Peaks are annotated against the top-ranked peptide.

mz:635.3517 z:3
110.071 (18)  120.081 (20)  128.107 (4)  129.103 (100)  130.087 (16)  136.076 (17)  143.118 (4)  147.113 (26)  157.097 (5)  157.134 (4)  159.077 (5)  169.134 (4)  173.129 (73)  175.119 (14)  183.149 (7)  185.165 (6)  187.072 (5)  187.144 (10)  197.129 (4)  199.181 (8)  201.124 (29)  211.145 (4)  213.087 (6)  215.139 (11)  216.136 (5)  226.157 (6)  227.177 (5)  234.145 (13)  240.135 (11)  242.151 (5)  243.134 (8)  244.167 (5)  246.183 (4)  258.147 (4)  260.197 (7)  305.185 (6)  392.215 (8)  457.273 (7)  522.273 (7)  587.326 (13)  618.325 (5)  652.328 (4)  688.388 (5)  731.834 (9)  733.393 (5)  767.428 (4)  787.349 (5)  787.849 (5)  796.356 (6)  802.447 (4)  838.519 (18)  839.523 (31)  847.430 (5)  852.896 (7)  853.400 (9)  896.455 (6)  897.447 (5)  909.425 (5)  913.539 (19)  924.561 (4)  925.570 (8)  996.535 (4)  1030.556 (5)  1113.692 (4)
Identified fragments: y1+ at 147.113, y2+ at 260.197, y6+ at 688.388, y8+ at 913.539, y8++ at 457.273, y1-H2O+ at 129.103, y1-NH3+ at 130.087, b2-NH3+ at 211.145, immonium Y at 136.076
Peptide: VKGEYDVTVPKLEGELK
Confidence: probable, 90%
Mods: none; Chemical formula: C86H142N20O28; Monoisotopic mass: 1903.0302 Da; Precursor mass error: +1.6 ppm; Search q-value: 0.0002; Protein match: Neuroblast differentiation-associated protein AHNAK (AHNAK, Q09666); Protein positions: 711-727; Organism: Homo sapiens; Measured neutral mass: 1903.033 Da; Stretches of unproven order: V1-V9, P10-K11, L12-E15

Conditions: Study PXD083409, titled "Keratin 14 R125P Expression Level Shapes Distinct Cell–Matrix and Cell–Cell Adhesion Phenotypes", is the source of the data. Sample origin: Homo sapiens. Sample details: material: integrin adhesion complexes from keratinocytes; time: 72 h culture; extract: DTBP-crosslinked integrin adhesion complex isolation, in-gel trypsin digestion. The digestion used trypsin. Mass spectrometer used: Q Exactive HF.